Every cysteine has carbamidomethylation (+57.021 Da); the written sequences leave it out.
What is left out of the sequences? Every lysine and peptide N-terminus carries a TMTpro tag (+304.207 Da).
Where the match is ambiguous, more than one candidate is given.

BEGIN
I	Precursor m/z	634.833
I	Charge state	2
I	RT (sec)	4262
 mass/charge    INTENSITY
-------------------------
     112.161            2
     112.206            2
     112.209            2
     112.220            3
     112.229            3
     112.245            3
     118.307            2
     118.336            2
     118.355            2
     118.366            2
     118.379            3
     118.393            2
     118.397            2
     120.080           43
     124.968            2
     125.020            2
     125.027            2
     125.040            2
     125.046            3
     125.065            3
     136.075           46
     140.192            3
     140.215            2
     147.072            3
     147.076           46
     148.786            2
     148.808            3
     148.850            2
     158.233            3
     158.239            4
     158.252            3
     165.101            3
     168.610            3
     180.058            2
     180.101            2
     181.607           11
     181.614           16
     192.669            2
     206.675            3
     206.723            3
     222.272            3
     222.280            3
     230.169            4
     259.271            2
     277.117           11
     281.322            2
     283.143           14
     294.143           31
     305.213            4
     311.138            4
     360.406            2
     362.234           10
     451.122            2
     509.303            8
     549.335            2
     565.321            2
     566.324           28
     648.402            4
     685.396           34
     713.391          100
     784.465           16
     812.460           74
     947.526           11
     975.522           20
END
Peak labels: 120.080 = imm F; 136.075 = imm Y; 147.076 = y1; 277.117 = y2-NH3; 283.143 = internal YF-CO; 294.143 = y2; 305.213 = intact tag; 311.138 = internal YF; 362.234 = b1; 509.303 = b2; 566.324 = b3; 685.396 = a4; 713.391 = b4; 784.465 = a5; 812.460 = b5; 947.526 = a6; 975.522 = b6
Best match: GFGFVYFQ
Conf.: 0.99
PTMs: only the fixed ones
Elemental formula: C58[13C]7H86N10[15N]2O14
Intensity explained: 78%
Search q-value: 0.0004
Measured neutral mass: 1267.651 Da
Cleavage: one end was not made by the enzyme

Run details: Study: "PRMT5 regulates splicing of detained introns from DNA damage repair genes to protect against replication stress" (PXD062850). Sample organism: Homo sapiens. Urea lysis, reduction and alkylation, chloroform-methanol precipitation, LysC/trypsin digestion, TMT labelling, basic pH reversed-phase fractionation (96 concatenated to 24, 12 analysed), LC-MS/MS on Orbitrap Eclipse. The sample: material: Merkel cell carcinoma cells. enzyme=trypsin. Spectra were recorded on Orbitrap Eclipse using HCD fragmentation.